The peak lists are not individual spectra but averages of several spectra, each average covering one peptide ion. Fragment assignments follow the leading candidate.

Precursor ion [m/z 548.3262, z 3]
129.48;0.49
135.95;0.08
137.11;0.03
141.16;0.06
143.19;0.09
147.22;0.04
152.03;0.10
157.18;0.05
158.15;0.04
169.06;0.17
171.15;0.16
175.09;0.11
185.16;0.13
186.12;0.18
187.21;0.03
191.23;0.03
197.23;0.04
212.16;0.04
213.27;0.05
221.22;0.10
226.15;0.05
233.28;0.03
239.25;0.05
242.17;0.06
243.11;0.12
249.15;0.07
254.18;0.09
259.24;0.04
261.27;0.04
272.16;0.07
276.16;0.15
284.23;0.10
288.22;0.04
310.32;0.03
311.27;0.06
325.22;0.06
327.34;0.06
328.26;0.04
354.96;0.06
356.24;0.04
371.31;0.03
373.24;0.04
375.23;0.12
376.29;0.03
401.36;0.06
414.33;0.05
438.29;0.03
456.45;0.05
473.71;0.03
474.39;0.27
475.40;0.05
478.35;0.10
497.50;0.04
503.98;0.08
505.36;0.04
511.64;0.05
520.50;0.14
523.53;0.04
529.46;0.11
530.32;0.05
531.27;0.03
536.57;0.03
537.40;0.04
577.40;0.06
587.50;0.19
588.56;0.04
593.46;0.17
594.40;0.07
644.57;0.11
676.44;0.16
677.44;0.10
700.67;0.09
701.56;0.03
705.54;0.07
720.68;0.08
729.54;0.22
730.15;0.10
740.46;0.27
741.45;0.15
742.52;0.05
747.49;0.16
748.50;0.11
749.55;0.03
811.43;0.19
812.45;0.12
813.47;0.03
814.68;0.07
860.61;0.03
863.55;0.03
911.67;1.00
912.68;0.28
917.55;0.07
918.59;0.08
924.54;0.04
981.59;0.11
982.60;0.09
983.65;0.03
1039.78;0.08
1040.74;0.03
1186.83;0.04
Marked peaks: y1 (175.09), y2 (276.16), y3 (375.23), y4 (474.39), y5 (587.50), y7 (814.68), y8 (911.67), y9 (1039.78), y9^2 (520.50), y10 (1186.83), y11^2 (644.57), y13^2 (729.54), b2 (186.12), b3 (243.11), b4 (356.24), y1-18 (157.18), b2-17 (169.06), b3-17 (226.15), y3 13C (376.29), y4 13C (475.40), y5 13C (588.56), y8 13C (912.68), y9 13C (1040.74)
Leading candidate: GQGLTFKPNILVVTR 0.99
Modified residues: none; Calculated mass: 1641.9566 Da; Intensity explained: 38%; Cleavages seen: 12 of 14; Order not shown by the fragments: G1-Q2, N9-I10

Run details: Sample organism: Zea mays. Precursor fragmentation: HCD. MS2 resolution: low (0.5 m/z tolerance).